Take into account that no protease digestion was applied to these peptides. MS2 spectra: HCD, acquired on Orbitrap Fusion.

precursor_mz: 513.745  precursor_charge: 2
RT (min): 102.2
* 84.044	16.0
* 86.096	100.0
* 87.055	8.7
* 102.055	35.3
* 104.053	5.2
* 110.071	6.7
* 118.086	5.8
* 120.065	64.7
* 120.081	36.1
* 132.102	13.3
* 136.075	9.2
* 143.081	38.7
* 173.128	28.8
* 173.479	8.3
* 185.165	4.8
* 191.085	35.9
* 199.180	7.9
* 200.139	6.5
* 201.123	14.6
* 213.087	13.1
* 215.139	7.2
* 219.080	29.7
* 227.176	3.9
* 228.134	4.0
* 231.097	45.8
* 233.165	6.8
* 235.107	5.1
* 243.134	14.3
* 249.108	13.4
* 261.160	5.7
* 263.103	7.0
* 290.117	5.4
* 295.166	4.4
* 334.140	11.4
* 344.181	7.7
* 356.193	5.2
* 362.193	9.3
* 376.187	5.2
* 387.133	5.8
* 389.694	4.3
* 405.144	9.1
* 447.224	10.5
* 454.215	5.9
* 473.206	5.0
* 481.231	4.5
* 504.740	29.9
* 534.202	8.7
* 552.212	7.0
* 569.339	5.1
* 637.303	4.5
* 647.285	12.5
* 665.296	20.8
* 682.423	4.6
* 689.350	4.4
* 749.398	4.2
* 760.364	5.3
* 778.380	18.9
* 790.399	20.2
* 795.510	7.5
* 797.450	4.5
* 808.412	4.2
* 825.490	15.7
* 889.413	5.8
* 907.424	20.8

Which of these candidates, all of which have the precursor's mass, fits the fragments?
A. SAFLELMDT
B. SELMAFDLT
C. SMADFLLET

C
Matching b and y ions: 2 for A, 2 for B and 11 for C.

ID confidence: confident
Fragment ions: y1 at 120.065; y2 at 249.108; y3 at 362.193; y7 at 808.412; b2 at 219.080; b3 at 290.117; b4 at 405.144; b5 at 552.212; b6 at 665.296; b7 at 778.380; b8 at 907.424; y1-H2O at 102.055; y2-H2O at 231.097; y3-H2O at 344.181; y7-H2O at 790.399; b4-H2O at 387.133; b5-H2O at 534.202; b6-H2O at 647.285; b7-H2O at 760.364; b8-H2O at 889.413; a2 at 191.085; a6 at 637.303; precursor-H2O++ at 504.740; internal LL-CO at 199.180; internal LE-CO at 215.139; internal LL at 227.176; internal FL-CO at 233.165; internal DF-CO at 235.107; internal LE at 243.134; internal FL at 261.160; internal DF at 263.103; internal ADF at 334.140; internal DFL at 376.187; internal ADFL at 447.224; E-H2O immonium at 84.044; L/I immonium at 86.096; M immonium at 104.053; F immonium at 120.081